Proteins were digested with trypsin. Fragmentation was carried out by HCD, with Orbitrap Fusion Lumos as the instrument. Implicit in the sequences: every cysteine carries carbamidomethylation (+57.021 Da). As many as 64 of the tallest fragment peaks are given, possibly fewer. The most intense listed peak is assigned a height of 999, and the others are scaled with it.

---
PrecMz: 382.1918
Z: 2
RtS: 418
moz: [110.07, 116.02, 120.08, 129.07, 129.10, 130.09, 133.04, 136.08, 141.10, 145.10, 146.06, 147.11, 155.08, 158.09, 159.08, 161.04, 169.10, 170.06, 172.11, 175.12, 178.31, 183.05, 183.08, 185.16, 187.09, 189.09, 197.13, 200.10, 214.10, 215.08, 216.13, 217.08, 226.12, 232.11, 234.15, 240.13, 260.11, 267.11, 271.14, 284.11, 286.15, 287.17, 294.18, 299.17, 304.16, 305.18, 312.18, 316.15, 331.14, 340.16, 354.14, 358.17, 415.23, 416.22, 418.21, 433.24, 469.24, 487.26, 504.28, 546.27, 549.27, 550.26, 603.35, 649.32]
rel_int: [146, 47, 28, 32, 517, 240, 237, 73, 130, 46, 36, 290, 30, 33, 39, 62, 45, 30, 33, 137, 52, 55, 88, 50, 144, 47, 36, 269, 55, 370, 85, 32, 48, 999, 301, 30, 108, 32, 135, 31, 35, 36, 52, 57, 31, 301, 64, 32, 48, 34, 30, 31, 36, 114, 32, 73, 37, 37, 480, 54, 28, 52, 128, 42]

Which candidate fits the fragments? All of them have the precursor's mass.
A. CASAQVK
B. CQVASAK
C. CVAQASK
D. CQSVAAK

Answer: C

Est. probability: 0.99
Interpreted peaks: 147.11 is y1; 234.15 is y2; 305.18 is y3; 433.24 is y4; 504.28 is y5; 603.35 is y6; 260.11 is b2; 331.14 is b3; 129.10 is y1-H2O; 130.09 is y1-NH3; 216.13 is y2-H2O; 287.17 is y3-H2O; 415.23 is y4-H2O; 416.22 is y4-NH3; 487.26 is y5-NH3; 133.04 is a1; 232.11 is a2; 159.08 is internal AS; 172.11 is internal AQ-CO; 200.10 is internal AQ; 271.14 is internal AQA; 299.17 is internal VAQ; 358.17 is internal AQAS